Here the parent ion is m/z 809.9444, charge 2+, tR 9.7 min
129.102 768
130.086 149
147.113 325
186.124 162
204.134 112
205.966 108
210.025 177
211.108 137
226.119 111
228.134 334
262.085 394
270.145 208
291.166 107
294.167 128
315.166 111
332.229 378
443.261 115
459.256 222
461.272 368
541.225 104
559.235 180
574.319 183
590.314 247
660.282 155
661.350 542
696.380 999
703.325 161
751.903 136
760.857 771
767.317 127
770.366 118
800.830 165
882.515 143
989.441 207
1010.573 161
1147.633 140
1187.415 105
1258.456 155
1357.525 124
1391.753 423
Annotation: 129.102 is y1-H2O; 130.086 is y1-NH3; 147.113 is y1; 186.124 is y2-H2O; 204.134 is y2; 211.108 is b2-NH3; 228.134 is b2; 291.166 is y3; 459.256 is y5; 574.319 is y11++; 696.380 is y13++; 751.903 is y14-NH3++; 882.515 is y9; 1010.573 is y10; 1147.633 is y11; 1391.753 is y13
Best match: VQPFHQGRPLPASGK (99%)
PTMs: none; Elemental formula: C73H115N23O19; Monoisotopic mass: 1617.8740 Da; Precursor mass error: +0.2 ppm; Backbone bonds with an ion: 8 of 14; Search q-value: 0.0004; Taxon: Homo sapiens; Precursor neutral mass: 1617.874 Da

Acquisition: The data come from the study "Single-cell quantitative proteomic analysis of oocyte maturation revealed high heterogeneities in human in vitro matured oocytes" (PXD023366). Sampled organism(s): Homo sapiens. Recorded for this sample: material: oocyte (single cell); time: metaphase II; treatment: in vitro maturation. Protease for the digest: trypsin. The peptide ions were fragmented by HCD; the mass spectrometer was Q Exactive HF.